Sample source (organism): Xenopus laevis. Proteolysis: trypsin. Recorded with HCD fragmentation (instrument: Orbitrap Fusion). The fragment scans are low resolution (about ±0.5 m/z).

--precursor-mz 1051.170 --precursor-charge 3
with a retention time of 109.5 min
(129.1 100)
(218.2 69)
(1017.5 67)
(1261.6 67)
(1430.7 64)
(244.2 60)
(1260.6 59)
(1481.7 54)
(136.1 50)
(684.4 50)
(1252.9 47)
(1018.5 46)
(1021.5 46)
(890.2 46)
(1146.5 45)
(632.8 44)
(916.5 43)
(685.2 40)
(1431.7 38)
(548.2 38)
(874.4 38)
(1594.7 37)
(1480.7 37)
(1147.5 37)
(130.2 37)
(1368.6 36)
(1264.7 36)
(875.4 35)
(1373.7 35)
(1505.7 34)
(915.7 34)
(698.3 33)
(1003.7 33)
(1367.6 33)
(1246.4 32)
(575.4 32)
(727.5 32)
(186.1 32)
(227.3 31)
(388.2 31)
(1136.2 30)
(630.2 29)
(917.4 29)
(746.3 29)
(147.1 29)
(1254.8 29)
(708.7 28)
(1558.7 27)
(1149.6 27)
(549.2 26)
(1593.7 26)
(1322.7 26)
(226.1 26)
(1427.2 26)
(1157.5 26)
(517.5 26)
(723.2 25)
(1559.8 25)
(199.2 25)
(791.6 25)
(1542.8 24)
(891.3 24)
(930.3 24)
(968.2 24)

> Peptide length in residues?
28 residues.

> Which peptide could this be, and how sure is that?
ERFDPTQFQDCIIQGLNETGNDLEAVAK
Est. probability: 99%

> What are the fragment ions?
[(129.1, "y1-H2O"), (147.1, "y1"), (218.2, "y2"), (388.2, "y4"), (548.2, "b4"), (575.4, "b9²⁺"), (632.8, "b10²⁺"), (684.4, "b11²⁺"), (746.3, "b6"), (874.4, "b7"), (890.2, "b15²⁺"), (916.5, "y9"), (917.4, "y9 isotope"), (1003.7, "b17²⁺"), (1017.5, "y10"), (1018.5, "y10 isotope"), (1021.5, "b8"), (1146.5, "y11"), (1147.5, "y11 isotope"), (1149.6, "b9"), (1260.6, "y12"), (1261.6, "b22²⁺"), (1264.7, "b10"), (1367.6, "b11"), (1373.7, "y13"), (1430.7, "y14"), (1431.7, "y14 isotope"), (1480.7, "b12"), (1558.7, "y15"), (1559.8, "y15 isotope"), (1593.7, "b13")]